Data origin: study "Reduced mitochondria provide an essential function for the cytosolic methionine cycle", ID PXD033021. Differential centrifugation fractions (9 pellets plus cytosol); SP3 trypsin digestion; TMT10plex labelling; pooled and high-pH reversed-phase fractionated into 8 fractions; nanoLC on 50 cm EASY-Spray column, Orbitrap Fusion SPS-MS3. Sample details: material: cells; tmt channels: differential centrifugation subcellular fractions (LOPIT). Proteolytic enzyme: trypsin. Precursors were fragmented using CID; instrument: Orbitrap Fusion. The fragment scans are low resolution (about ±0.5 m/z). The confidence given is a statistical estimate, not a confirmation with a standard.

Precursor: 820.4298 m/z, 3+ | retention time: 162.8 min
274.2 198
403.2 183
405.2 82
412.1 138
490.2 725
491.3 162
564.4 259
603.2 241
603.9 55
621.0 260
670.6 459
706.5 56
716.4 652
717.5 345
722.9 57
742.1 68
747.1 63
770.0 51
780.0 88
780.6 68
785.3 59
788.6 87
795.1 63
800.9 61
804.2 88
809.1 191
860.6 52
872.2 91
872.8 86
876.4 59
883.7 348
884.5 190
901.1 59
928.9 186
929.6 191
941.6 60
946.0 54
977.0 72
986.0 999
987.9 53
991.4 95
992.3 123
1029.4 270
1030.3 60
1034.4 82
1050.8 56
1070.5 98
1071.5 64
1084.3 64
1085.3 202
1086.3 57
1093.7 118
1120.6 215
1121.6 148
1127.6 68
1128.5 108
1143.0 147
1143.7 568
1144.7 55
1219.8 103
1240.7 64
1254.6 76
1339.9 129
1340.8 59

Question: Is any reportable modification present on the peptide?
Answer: Yes. Present: a TMT 6/10/11-plex tag on the N-terminus and carbamidomethylation on C14.

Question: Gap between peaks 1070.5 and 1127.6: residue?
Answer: Here the gap is 57.1, a match for glycine (G) with its residue mass of 57.0.

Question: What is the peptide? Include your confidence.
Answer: [TMT6plex]-MELLPGAEGLVEDC[Carbamidomethyl]LLSEVR
How sure: high

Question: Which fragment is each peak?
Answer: {"986.0": "y(18)^2 or b(16)^2", "490.2": "y(4) or b(2)", "716.4": "y(6) or b(4)", "670.6": "b(11)^2", "1029.4": "b(17)^2", "621.0": "b(10)^2", "564.4": "b(9)^2", "603.2": "y(5) or b(3)", "1120.6": "y(9)", "274.2": "y(2)", "928.9": "y(17)^2 or b(15)^2", "403.2": "y(3)", "1121.6": "y(9) isotope", "1143.0": "b(19)^2", "1339.9": "b(11)", "1093.7": "b(18)^2", "1219.8": "y(10)", "1070.5": "b(8)", "991.4": "y(8)", "872.2": "y(16)^2 or b(14)^2", "1127.6": "b(9)", "1071.5": "b(8) isotope", "1240.7": "b(10)", "941.6": "b(7)", "1340.8": "b(11) isotope", "876.4": "y(7)"}